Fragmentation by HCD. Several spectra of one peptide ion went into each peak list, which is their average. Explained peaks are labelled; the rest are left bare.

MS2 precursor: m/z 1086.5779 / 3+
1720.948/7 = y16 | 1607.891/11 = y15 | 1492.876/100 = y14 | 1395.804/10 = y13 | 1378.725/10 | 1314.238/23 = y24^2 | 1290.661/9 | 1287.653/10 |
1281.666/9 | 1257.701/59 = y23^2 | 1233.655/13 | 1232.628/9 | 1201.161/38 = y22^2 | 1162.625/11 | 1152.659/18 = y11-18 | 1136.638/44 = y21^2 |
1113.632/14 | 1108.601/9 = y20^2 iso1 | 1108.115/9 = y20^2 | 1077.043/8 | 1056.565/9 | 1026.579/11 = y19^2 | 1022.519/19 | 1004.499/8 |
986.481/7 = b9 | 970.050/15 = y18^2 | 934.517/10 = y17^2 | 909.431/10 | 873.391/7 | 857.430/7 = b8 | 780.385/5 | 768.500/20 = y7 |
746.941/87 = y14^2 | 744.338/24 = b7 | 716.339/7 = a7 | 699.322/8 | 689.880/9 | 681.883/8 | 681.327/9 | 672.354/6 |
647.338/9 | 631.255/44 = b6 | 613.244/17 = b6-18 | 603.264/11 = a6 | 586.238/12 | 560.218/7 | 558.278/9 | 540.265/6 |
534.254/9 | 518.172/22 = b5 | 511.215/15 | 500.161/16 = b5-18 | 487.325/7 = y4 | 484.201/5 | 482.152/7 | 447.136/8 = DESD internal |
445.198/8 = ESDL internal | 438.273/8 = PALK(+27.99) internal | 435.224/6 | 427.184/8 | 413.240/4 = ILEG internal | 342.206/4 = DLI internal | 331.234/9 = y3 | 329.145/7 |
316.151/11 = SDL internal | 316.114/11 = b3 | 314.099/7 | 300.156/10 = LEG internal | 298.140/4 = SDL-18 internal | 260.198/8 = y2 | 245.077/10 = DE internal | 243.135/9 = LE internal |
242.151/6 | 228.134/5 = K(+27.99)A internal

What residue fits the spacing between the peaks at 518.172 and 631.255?
A residue mass of 113.084, that of leucine or isoleucine (L/I), matches the observed gap of 113.083.

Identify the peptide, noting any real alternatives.
  ADESDLILEGYIAFLDPPKETTAPALK(+27.99)ALK [0.95]

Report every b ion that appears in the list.
b3, b5, b6, b7, b8 and b9.